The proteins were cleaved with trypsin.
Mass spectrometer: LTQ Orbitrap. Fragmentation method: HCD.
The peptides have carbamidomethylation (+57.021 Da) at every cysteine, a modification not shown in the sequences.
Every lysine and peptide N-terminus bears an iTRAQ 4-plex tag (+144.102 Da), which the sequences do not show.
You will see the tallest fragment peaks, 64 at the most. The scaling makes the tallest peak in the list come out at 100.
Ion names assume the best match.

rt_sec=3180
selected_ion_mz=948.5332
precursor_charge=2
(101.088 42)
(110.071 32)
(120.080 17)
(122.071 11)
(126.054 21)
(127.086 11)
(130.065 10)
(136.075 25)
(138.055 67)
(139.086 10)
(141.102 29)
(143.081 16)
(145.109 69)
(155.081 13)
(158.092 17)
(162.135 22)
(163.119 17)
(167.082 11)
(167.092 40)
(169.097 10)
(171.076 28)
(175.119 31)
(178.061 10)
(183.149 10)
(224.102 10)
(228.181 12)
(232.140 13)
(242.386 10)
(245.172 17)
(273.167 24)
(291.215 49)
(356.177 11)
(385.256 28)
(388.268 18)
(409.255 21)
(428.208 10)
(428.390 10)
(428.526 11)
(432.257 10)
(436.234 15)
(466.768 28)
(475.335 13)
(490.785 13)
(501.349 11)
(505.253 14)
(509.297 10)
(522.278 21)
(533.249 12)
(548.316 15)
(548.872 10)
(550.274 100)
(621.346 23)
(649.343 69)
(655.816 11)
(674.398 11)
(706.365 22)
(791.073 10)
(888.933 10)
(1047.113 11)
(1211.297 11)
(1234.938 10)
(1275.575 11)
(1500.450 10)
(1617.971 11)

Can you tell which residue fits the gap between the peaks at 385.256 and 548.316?
That is a gap of 163.060, so it matches tyrosine (Y) (residue mass 163.063).

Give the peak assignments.
| m/z | ion |
|---|---|
| 175.119 | y1 |
| 385.256 | y3 |
| 548.316 | y4 |
| 273.167 | b1 |
| 436.234 | b2 |
| 550.274 | b3 |
| 649.343 | b4 |
| 706.365 | b5 |
| 158.092 | y1-NH3 |
| 533.249 | b3-NH3 |
| 245.172 | a1 |
| 522.278 | a3 |
| 621.346 | a4 |
| 136.075 | imm. Y |
| 145.109 | intact tag |

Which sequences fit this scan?
* QYNVGPSVSKYPLR (prob. 0.99)

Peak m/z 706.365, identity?
The ion b5 accounts for m/z 706.365: the first 5 residues (QYNVG), charge 1+.

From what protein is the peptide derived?
Fibronectin (FN1, P02751), residues 1041 to 1054.